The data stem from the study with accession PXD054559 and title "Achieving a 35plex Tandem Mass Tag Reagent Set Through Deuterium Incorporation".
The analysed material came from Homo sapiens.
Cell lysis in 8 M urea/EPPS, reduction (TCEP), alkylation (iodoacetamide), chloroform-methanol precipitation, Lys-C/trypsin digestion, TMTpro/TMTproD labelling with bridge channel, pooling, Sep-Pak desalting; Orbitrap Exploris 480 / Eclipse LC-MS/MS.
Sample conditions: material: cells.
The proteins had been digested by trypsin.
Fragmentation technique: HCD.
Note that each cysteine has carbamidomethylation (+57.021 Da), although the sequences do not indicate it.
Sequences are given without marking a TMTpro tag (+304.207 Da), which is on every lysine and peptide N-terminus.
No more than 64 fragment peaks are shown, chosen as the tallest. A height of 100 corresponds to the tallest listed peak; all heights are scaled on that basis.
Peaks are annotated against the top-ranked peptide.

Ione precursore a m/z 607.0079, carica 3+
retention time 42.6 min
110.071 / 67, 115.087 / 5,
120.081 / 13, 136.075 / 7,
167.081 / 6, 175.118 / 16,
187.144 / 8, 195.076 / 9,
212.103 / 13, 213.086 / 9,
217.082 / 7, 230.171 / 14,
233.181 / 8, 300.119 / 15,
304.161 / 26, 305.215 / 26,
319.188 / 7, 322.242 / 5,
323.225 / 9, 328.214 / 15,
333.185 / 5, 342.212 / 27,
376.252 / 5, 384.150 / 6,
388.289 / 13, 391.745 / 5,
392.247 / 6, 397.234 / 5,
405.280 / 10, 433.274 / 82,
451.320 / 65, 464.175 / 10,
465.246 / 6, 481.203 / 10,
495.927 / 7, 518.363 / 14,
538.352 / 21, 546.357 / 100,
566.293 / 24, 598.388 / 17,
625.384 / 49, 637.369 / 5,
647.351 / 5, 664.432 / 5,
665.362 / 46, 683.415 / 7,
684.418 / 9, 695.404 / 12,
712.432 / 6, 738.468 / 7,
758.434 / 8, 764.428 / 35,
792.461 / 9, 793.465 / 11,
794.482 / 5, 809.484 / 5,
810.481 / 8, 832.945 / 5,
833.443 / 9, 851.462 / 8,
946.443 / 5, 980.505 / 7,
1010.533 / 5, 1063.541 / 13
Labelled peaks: 451.320 [y1 +K], 538.352 [y2 +S], 625.384 [y3 +S], 738.468 [y4 +I], 465.246 [b1 +C], 566.293 [b2 +T], 665.362 [b3 +V], 764.428 [b4 +V], 851.462 [b5 +S], 980.505 [b6 +E], 647.351 [b3-H2O], 833.443 [b5-H2O], 1063.541 [b7-H2O], 637.369 [a3], 305.215 [intact tag]
Sequence: CTVVSETISSK
Reliability: 99%
Modifications: only the fixed ones | Explained intensity: 32% | Backbone bonds with an ion: 10 of 10 | From protein: Protein SPT2 homolog (SPTY2D1, Q68D10) | Position in protein: 535-545 | Organism: Homo sapiens | Observed mass: 1818.002 Da | Residues whose order the peaks leave open: none